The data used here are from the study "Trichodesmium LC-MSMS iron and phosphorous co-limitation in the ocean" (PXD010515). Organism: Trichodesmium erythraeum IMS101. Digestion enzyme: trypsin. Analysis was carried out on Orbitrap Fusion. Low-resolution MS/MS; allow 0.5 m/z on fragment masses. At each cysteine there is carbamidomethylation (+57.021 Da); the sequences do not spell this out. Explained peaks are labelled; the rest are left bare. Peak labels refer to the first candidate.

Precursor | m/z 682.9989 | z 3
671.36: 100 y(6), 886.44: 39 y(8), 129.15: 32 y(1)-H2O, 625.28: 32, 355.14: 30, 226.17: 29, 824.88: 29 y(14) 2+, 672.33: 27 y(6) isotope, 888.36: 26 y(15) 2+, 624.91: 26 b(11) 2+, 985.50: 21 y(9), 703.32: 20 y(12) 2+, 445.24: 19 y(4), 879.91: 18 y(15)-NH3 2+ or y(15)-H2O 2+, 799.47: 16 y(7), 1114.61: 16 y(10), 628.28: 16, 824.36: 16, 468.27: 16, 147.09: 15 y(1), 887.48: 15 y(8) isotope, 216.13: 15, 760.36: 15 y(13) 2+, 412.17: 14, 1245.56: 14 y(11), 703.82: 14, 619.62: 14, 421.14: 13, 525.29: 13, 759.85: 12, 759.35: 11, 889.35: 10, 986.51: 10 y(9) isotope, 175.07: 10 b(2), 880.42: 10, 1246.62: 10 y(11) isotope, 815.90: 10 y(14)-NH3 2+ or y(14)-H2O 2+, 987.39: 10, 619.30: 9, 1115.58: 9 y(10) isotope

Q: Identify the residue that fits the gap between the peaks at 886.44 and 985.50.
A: The residue matching the gap of 99.06 is valine (V), residue mass 99.07.

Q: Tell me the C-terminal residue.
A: K (lysine).

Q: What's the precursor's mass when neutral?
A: It comes to 2045.975 Da, via (m/z − 1.00728) × 3.

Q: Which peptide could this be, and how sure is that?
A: {"SSPQELCMEVSKPEGQIK": 0.99}